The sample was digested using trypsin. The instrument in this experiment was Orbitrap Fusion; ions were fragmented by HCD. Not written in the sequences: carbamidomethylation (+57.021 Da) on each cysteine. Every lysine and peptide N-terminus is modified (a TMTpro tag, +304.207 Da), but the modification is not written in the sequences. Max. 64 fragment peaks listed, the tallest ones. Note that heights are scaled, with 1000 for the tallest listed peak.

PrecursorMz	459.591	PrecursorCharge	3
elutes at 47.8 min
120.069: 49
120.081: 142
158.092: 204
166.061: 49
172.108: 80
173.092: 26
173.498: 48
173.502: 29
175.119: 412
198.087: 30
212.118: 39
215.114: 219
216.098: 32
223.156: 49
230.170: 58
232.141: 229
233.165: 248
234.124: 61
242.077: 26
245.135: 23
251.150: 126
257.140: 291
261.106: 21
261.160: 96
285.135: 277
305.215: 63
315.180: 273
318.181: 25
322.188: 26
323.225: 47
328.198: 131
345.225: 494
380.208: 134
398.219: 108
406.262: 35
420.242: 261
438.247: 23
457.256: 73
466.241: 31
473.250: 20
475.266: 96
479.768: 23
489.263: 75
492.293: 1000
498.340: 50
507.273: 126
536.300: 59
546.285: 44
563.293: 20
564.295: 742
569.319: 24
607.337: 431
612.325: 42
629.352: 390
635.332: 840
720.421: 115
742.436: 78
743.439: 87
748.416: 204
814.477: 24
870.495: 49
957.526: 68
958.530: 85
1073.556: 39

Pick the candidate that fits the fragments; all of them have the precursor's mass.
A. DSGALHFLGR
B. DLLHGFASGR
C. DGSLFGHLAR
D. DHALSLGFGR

A, peptide DSGALHFLGR.

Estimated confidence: 0.99
Fragment annotation:
* 492.293 = y(4)
* 635.332 = b(4)
* 564.295 = b(3)
* 345.225 = y(3)
* 607.337 = a(4)
* 175.119 = y(1)
* 629.352 = y(5)
* 257.140 = int(HF-CO)
* 285.135 = int(HF)
* 315.180 = y(5)^2+
* 420.242 = b(1)
* 233.165 = int(FL-CO)
* 232.141 = y(2)
* 215.114 = y(2)-NH3
* 748.416 = b(5)
* 158.092 = y(1)-NH3
* 120.081 = F immonium
* 328.198 = y(3)-NH3
* 251.150 = int(LH)
* 507.273 = b(2)
* 720.421 = a(5)
* 398.219 = int(LHF)
* 475.266 = y(4)-NH3
* 261.160 = int(FL)
* 742.436 = y(6)
* 489.263 = b(2)-H2O
* 957.526 = y(9)
* 305.215 = tag ion
* 536.300 = a(3)
* 223.156 = int(LH-CO)
* 870.495 = y(8)
* 546.285 = b(3)-H2O
* 612.325 = y(5)-NH3
* 216.098 = int(SGA)
* 198.087 = int(SGA-H2O)
* 322.188 = int(ALH)
* 318.181 = int(FLG)